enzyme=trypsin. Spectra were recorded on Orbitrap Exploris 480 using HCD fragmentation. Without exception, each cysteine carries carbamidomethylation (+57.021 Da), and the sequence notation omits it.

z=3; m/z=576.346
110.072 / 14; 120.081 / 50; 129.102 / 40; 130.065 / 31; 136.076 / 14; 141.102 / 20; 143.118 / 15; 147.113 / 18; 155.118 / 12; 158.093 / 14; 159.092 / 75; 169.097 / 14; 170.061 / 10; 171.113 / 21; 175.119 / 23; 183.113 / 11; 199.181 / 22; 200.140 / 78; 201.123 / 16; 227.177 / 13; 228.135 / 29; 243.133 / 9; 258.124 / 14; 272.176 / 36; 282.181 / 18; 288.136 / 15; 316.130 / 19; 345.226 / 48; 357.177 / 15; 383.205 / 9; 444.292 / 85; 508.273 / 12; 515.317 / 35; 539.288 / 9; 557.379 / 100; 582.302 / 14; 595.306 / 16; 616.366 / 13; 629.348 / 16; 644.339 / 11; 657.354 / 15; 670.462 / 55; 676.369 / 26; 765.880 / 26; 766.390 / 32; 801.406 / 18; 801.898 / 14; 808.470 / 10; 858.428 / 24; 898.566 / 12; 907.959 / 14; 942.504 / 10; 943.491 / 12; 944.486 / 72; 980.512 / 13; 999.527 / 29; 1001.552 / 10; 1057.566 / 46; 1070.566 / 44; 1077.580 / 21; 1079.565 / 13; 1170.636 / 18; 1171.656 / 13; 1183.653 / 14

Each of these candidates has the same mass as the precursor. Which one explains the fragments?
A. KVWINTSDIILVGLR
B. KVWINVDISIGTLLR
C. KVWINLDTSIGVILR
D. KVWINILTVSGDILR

Candidate A, KVWINTSDIILVGLR. Matches among the b and y ions: 9 for A, 1 for B, 5 for C and 1 for D.

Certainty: 99%
Peak identities: 158.09 -> y1-NH3 | 159.09 -> imm. W | 175.12 -> y1 | 345.23 -> y3 | 444.29 -> y4 | 557.38 -> y5 | 670.46 -> y6 | 898.57 -> y8 | 944.49 -> b8 | 1057.57 -> b9 | 1170.64 -> b10 | 1183.65 -> y11-NH3